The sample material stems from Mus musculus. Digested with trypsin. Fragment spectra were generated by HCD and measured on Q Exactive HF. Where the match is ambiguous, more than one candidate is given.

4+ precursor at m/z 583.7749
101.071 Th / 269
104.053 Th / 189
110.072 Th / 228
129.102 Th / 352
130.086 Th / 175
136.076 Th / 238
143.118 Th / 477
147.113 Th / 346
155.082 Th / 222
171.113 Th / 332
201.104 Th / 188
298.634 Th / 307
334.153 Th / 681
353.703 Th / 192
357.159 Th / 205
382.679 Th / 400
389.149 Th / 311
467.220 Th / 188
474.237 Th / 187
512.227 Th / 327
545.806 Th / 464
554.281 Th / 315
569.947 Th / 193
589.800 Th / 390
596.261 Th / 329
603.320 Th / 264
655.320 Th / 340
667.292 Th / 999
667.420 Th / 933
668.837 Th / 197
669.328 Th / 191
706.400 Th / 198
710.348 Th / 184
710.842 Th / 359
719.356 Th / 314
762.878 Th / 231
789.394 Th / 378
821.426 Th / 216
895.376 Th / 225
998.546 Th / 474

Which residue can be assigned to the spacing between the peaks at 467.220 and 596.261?
The difference is 129.041, which corresponds to glutamate (E), residue mass 129.043.

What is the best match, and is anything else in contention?
(+42.01)-MRHEAPMQMASAQDARFGQK (prob. 99%)

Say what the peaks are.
{"immonium Q": 101.071, "immonium M": 104.053, "immonium H": 110.072, "y(1)-18": 129.102, "y(1)-17": 130.086, "y(1)": 147.113, "b(4)(2+)": 298.634, "b(5)(2+)": 334.153, "y(6)(2+)": 353.703, "internal PMQ": 357.159, "b(6)(2+)": 382.679, "b(3)": 467.220, "b(8)(2+)": 512.227, "y(10)(2+)": 554.281, "y(11)(2+)": 589.800, "b(4)": 596.261, "y(12)(2+)": 655.320, "b(5)": 667.292, "y(6)": 706.400, "y(13)-18(2+)": 710.348, "y(13)-17(2+)": 710.842, "y(13)(2+)": 719.356, "y(7)": 821.426}

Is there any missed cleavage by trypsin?
2 (after R2 and R16).

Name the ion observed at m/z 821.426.
What appears at m/z 821.426 is y(7), namely the last 7 residues (DARFGQK), charge 1+.

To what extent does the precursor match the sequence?
Compared with the calculated m/z (583.7740), the error amounts to +1.5 ppm.